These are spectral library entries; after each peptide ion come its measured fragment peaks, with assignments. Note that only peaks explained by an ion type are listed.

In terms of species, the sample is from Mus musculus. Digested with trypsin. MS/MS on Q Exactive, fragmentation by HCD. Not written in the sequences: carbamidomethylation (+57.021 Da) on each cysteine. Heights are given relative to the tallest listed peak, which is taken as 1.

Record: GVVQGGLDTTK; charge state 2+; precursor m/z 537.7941
	[84.045, 0.23] "imm(Q-NH3)"
	[84.081, 0.50] "imm(K-NH3)"
	[86.097, 0.95] "imm(L/I)"
	[101.071, 0.14] "imm(Q)"
	[129.102, 1.00] "a2"
	[130.086, 0.12] "y1-NH3"
	[147.112, 0.21] "y1"
	[157.097, 0.37] "b2"
	[228.134, 0.20] "VQ internal"
	[248.159, 0.10] "y2"
	[256.165, 0.12] "b3"
	[349.207, 0.17] "y3"
	[401.208, 0.16] "y8-H2O++"
	[464.233, 0.15] "y4"
	[634.339, 0.09] "y6"
	[691.360, 0.60] "y7"
	[801.409, 0.08] "y8-H2O"
	[802.390, 0.35] "y8-NH3"
	[819.416, 0.12] "y8"
	[918.485, 0.09] "y9"
Estimated confidence: 99%